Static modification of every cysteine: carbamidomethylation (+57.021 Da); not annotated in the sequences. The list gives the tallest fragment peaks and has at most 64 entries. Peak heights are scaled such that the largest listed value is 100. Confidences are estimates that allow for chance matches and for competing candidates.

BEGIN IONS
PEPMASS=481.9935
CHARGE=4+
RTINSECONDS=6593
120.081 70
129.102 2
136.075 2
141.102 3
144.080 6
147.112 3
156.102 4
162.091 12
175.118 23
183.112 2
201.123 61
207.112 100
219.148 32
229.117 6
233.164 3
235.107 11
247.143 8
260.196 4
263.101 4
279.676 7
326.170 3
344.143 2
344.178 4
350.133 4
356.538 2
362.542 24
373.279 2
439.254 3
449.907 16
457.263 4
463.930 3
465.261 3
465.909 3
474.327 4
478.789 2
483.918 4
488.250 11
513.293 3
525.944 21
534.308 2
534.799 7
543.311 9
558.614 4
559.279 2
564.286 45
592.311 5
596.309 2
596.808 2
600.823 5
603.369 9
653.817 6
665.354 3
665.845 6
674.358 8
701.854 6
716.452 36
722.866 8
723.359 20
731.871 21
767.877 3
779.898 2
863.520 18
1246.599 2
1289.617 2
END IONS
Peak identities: 120.081 imm F, 175.118 y1, 201.123 int(DI-CO), 207.112 a2, 229.117 int(DI), 235.107 b2, 263.101 int(FD), 279.676 y4(2+), 344.143 int(DID), 350.133 b3, 362.542 y8(3+), 449.907 y10(3+), 478.789 y7(2+), 488.250 y11(3+), 525.944 y12(3+), 534.308 y8-H2O(2+), 534.799 y8-NH3(2+), 543.311 y8(2+), 564.286 y13(3+), 592.311 y9-NH3(2+), 600.823 y9(2+), 665.354 y10-H2O(2+), 665.845 y10-NH3(2+), 674.358 y10(2+), 722.866 y11-H2O(2+), 723.359 y11-NH3(2+), 731.871 y11(2+), 779.898 y12-NH3(2+)
Rank 1: SFDIDFDERLENIRR (prob. 99%)
Mods: none; Theoretical neutral mass: 1923.9439 Da; Error: +0.5 ppm; Bonds covered: 9 of 14; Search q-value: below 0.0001; Measured neutral mass: 1923.945 Da; Stretches of unproven order: S1-F2, R9-E11, N12-R14

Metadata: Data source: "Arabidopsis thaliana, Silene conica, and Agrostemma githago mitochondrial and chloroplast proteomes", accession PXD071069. Sample conditions: organism: Arabidopsis thaliana; strain: Col-0; material: purified chloroplasts from rosette leaves; time: about 9 weeks after sowing; medium: potting mix, short day (10 h light); extract: PreOmics iST lysis, S-trap tryptic digest. Protease: trypsin. Acquisition details: instrument Q Exactive HF, fragmentation HCD.